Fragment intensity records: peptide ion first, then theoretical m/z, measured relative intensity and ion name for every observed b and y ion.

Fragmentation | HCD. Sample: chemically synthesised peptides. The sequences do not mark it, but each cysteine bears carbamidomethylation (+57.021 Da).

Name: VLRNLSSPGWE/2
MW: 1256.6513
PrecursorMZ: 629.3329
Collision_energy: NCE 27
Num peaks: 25
148.060 17 y1
213.160 3 b2
334.140 25 y2
342.214 1 b6(2+)
369.261 5 b3
385.730 1 b7(2+)
391.161 3 y3
434.256 2 b8(2+)
462.767 7 b9(2+)
483.304 2 b4
488.214 100 y4
555.806 21 b10(2+)
575.246 13 y5
579.799 1 y10(2+)
596.388 14 b5
662.278 1 y6
683.420 20 b6
770.452 90 b7
775.362 1 y7
867.505 1 b8
889.405 1 y8
924.526 50 b9
1045.506 3 y9
1110.605 11 b10
1158.590 1 y10

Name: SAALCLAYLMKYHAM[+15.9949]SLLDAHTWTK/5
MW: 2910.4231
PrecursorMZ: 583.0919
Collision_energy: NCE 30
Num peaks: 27
147.113 22 y1
159.076 100 b2
230.114 51 b3
248.160 11 y2
336.677 10 y5(2+)
343.198 7 b4
372.195 43 y6(2+)
434.240 9 y3
509.586 6 y13(3+)
535.287 26 y4
586.309 8 y10(2+)
616.312 11 b6
650.318 22 y16(3+)
672.346 17 y5
688.013 27 y17(3+)
695.345 11 y12(2+)
742.368 49 y18(3+)
743.383 37 y6
766.047 59 y19(3+)
803.741 33 y20(3+)
845.406 11 y14(2+)
857.085 27 y21(3+)
858.410 27 y7
909.454 13 y15(2+)
971.495 19 y8
974.974 22 y16(2+)
1031.516 12 y17(2+)

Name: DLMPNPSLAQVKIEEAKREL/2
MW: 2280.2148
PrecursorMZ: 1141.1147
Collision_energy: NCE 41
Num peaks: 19
229.118 100 b2
360.159 10 b3
417.246 24 y3
457.212 4 b4
545.341 15 y4
616.378 47 y5
671.888 2 y11(2+)
707.407 6 y12(2+)
745.420 39 y6
807.465 10 y14(2+)
855.991 19 y15(2+)
874.463 47 y7
961.539 4 y17(2+)
987.547 45 y8
1115.642 56 y9
1214.710 33 y10
1342.769 18 y11
1413.806 23 y12
1526.890 3 y13

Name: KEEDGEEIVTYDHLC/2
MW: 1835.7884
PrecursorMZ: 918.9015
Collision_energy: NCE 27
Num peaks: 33
179.048 12 y1
258.145 8 b2
292.133 26 y2
387.187 12 b3
429.191 37 y3
502.214 45 b4
515.240 1 b9(2+)
544.218 24 y4
559.236 3 b5
565.764 1 b10(2+)
688.278 15 b6
704.809 1 b12(2+)
707.282 22 y5
773.339 100 b13(2+)
790.333 4 y13(2+)
808.329 60 y6
817.321 18 b7
829.881 68 b14(2+)
854.854 2 y14(2+)
907.398 44 y7
930.405 33 b8
1020.482 16 y8
1029.474 36 b9
1130.521 10 b10
1149.525 14 y9
1278.567 4 y10
1293.584 8 b11
1335.589 26 y11
1408.611 31 b12
1450.615 10 y12
1545.670 9 b13
1579.658 13 y13
1708.701 8 y14

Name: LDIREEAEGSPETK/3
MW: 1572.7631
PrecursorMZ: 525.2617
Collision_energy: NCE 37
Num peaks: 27
147.113 26 y1
229.118 26 b2
237.632 22 y4(2+)
248.160 100 y2
281.148 3 y5(2+)
314.177 2 b5(2+)
377.203 8 y3
378.698 4 b6(2+)
414.217 2 b7(2+)
474.256 100 y4
498.303 6 b4
561.288 16 y5
616.791 9 y11(2+)
618.309 66 y6
627.346 7 b5
673.333 55 y12(2+)
714.336 26 b13(2+)
730.847 53 y13(2+)
747.352 24 y7
756.389 52 b6
818.389 11 y8
827.426 39 b7
947.432 2 y9
956.468 6 b8
1013.490 7 b9
1076.474 3 y10
1100.522 5 b10

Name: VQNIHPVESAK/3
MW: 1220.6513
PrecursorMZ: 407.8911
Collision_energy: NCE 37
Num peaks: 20
147.113 53 y1
218.150 22 y2
228.134 26 b2
305.182 54 y3
315.676 12 y6(2+)
342.177 13 b3
384.206 19 y7(2+)
394.724 1 b7(2+)
434.225 40 y4
440.748 1 y8(2+)
455.261 2 b4
497.769 1 y9(2+)
502.762 1 b9(2+)
533.293 23 y5
592.320 1 b5
630.346 100 y6
689.373 1 b6
767.405 12 y7
880.489 2 y8
994.532 1 y9

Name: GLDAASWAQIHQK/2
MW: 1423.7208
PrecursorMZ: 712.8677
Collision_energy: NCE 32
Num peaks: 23
147.113 29 y1
171.113 46 b2
275.171 23 y2
286.140 100 b3
357.177 40 b4
412.230 81 y3
428.214 21 b5
455.748 6 y7(2+)
499.264 16 y8(2+)
515.246 12 b6
525.314 25 y4
534.783 12 y9(2+)
570.301 18 y10(2+)
627.815 21 y11(2+)
653.373 25 y5
684.357 5 y12(2+)
724.410 71 y6
910.489 55 y7
997.521 96 y8
1068.558 46 y9
1139.596 12 y10
1150.564 6 b11
1254.623 16 y11

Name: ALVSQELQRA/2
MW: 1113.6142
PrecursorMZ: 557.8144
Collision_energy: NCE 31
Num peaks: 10
185.128 39 b2
246.156 4 y2
284.197 6 b3
374.215 7 y3
416.220 3 y7(2+)
487.299 10 y4
616.341 15 y5
744.400 24 y6
831.432 100 y7
930.500 39 y8

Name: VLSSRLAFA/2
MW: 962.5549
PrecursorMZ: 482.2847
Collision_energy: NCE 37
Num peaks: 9
213.160 7 b2
237.123 7 y2
543.325 3 b5
577.346 2 y5
656.409 2 b6
664.378 7 y6
727.446 9 b7
751.410 100 y7
864.494 26 y8

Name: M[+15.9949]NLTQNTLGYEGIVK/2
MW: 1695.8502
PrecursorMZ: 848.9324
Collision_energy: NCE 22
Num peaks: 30
147.113 15 y1
246.181 25 y2
262.086 56 b2
359.265 2 y3
375.170 67 b3
416.287 21 y4
476.217 32 b4
545.329 22 y5
604.276 14 b5
611.327 1 y11(2+)
661.851 3 y12(2+)
708.393 14 y6
718.319 10 b6
765.414 67 y7
775.415 1 y14(2+)
819.367 13 b7
878.498 34 y8
932.451 14 b8
979.546 29 y9
989.472 3 b9
1093.589 54 y10
1152.535 7 b10
1221.647 46 y11
1281.578 8 b11
1322.695 100 y12
1338.599 3 b12
1435.779 19 y13
1451.683 9 b13
1549.822 1 y14
1550.752 9 b14

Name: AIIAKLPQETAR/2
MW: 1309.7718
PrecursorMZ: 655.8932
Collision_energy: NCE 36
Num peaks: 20
175.119 6 y1
185.128 28 b2
246.156 2 y2
298.213 23 b3
347.204 5 y3
351.182 5 y6(2+)
369.250 7 b4
407.725 1 y7(2+)
471.772 3 y8(2+)
476.246 2 y4
497.345 3 b5
507.291 2 y9(2+)
563.833 2 y10(2+)
604.305 3 y5
610.429 9 b6
701.358 100 y6
814.442 41 y7
942.537 28 y8
1013.574 36 y9
1126.658 14 y10

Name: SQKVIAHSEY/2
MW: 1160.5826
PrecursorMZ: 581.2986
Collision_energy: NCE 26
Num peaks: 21
182.081 15 y1
216.098 70 b2
311.124 9 y2
344.193 17 b3
382.724 12 b7(2+)
398.156 18 y3
426.240 23 b8(2+)
443.261 45 b4
473.753 56 y8(2+)
490.762 100 b9(2+)
535.215 35 y4
537.783 10 y9(2+)
556.345 38 b5
606.252 62 y5
627.382 18 b6
719.336 58 y6
764.441 46 b7
818.404 91 y7
851.473 18 b8
946.499 87 y8
980.516 7 b9